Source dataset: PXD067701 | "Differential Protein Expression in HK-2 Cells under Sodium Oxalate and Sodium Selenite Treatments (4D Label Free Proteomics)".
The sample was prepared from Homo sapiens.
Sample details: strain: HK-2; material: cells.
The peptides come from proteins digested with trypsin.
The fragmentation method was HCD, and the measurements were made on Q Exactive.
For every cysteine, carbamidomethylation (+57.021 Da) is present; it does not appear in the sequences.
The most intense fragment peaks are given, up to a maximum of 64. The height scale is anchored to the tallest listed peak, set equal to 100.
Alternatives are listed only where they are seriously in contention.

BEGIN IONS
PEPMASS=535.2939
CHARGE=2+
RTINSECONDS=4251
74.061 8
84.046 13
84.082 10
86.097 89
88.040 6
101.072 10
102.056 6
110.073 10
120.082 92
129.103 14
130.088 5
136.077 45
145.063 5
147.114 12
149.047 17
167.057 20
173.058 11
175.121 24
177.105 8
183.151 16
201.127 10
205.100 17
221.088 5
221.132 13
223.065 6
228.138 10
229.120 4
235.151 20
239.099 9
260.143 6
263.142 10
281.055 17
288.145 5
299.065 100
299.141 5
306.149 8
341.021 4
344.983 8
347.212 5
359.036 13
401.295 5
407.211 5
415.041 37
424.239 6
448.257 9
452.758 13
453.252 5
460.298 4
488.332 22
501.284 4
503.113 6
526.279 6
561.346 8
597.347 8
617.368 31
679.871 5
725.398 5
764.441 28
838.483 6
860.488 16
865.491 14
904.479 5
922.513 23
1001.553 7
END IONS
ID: FGTFESILR
Match confidence: firm
Other possibilities: none
Modified residues: none
Error: +12.0 ppm
Backbone bonds with an ion: 6 of 8
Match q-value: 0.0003
From protein: Cytoskeleton-associated protein 4 (CKAP4, Q07065)
Species: Homo sapiens
Termini: one end was not made by the enzyme
Stretches of unproven order: E5-S6
Annotation:
175.12,y1
401.30,y3
617.37,y5
764.44,y6
865.49,y7
922.51,y8
205.10,b2
306.15,b3
424.24,y7-H2O²⁺
452.76,y8-H2O²⁺
177.11,a2
74.06,imm. T
84.05,imm. E-H2O
86.10,imm. L/I
102.06,imm. E
120.08,imm. F